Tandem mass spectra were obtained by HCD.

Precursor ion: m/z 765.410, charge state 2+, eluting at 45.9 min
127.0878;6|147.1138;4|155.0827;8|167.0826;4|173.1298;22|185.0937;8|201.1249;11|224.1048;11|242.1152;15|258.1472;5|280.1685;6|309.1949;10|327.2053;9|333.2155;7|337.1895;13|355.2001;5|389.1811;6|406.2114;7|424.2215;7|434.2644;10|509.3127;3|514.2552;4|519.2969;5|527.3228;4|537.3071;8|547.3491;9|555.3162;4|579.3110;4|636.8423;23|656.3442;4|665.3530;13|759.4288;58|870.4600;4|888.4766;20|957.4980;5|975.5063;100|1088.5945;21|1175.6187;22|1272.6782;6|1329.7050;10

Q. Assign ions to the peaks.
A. 975.51 = y9 | 759.43 = y7 | 636.84 = y12²⁺ | 1175.62 = y11 | 173.13 = a2 | 1088.59 = y10 | 888.48 = y8 | 242.12 = internal GPS | 665.35 = y13²⁺ | 337.19 = b4-H2O | 224.10 = internal GPS-H2O | 201.12 = b2 | 1329.71 = y13 | 434.26 = y4 | 547.35 = y5 | 327.21 = a4 | 155.08 = internal GP | 537.31 = b6-H2O | 185.09 = internal PS | 333.22 = y3 | 424.22 = b5-H2O | 1272.68 = y12 | 127.09 = internal GP-CO | 355.20 = b4 | 258.15 = b3 | 957.50 = y9-H2O | 870.46 = y8-H2O | 579.31 = y11-H2O²⁺ | 527.32 = a6 | 167.08 = internal PS-H2O | 147.11 = y1 | 656.34 = y13-H2O²⁺ | 514.26 = internal PSISE | 555.32 = b6

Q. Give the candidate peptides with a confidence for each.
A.
- SLGPSISEPDLTSVK: very strong, 99%

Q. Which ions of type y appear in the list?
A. y1, y3, y4, y5, y7, y8, y9, y10, y11, y12 and y13.